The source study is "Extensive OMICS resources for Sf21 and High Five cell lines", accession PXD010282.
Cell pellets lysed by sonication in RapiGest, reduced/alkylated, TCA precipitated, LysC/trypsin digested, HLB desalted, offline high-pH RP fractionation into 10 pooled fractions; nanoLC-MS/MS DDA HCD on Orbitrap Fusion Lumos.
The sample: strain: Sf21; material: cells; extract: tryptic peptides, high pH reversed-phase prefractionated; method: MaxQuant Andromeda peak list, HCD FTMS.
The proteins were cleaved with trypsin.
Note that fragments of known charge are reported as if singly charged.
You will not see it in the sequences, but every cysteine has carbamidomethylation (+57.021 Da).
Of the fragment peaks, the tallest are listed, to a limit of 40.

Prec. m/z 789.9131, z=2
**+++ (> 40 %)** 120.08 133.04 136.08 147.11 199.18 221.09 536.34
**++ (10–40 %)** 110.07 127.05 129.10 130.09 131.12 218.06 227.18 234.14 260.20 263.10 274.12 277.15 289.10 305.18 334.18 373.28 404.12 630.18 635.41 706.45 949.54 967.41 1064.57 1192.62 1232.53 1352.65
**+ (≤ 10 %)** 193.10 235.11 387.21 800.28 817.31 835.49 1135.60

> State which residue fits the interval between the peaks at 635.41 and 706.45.
A gap of 71.04 fits alanine (A), residue mass 71.04.

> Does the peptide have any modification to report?
No, none.

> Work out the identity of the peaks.
147.11: y1 +K; 260.20: y2 +I; 373.28: y3 +L; 536.34: y4 +Y; 635.41: y5 +V; 706.45: y6 +A; 835.49: y7 +E; 949.54: y8 +N; 1064.57: y9 +D; 1135.60: y10 +A; 1192.62: y11 +G; 1352.65: y12 +C; 227.18: b2 +IL; 387.21: b3 +C; 129.10: y1-18; 130.09: y1-17; 199.18: a2; 218.06: int. CG; 274.12: int. LC; 277.15: int. YL; 289.10: int. CGA; 334.18: int. AVY; 404.12: int. CGAD; 133.04: immonium C(cam); 136.08: immonium Y

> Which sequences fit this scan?
ILCGADNEAVYLIK, high, 99%

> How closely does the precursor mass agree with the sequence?
Calc. m/z 789.9134, error -0.4 ppm.